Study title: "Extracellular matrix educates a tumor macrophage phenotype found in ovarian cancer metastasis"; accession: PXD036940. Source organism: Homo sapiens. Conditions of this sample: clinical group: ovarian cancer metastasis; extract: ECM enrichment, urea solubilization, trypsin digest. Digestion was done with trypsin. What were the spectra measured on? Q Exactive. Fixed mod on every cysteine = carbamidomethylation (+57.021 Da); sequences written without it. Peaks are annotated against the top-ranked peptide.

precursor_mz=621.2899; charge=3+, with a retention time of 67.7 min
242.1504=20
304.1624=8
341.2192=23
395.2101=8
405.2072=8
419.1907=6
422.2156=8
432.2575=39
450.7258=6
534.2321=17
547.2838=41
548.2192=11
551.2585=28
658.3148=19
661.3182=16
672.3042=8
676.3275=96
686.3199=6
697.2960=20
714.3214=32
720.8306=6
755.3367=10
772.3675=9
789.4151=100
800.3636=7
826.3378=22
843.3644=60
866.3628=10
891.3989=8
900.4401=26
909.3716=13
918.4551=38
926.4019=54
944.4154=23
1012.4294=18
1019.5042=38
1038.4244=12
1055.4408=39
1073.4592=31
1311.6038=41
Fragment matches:
395.2101,y6^2
422.2156,b3
432.2575,y3
450.7258,y7-H2O^2
534.2321,b4-NH3
547.2838,y4
551.2585,b4
658.3148,y5-H2O
676.3275,y5
697.2960,b5-NH3
714.3214,b5
720.8306,y11^2
789.4151,y6
826.3378,b6-NH3
843.3644,b6
900.4401,y7-H2O
918.4551,y7
926.4019,b7-H2O
944.4154,b7
1019.5042,y8
1055.4408,b8-H2O
1073.4592,b8
1311.6038,y10
Proposed peptides:
* [Carbamyl]-QLHEYETELEDERK, probability 0.85
Modified residues: carbamylation on the N-terminus
Molecular formula: C78H120N22O31
Mass error: -0.6 ppm
Matched intensity: 81%
Bond coverage: 9 of 13
Protein: Myosin-11 (MYH11, P35749)
Residues: 1597-1610
Taxon: Homo sapiens
Precursor neutral mass: 1860.848 Da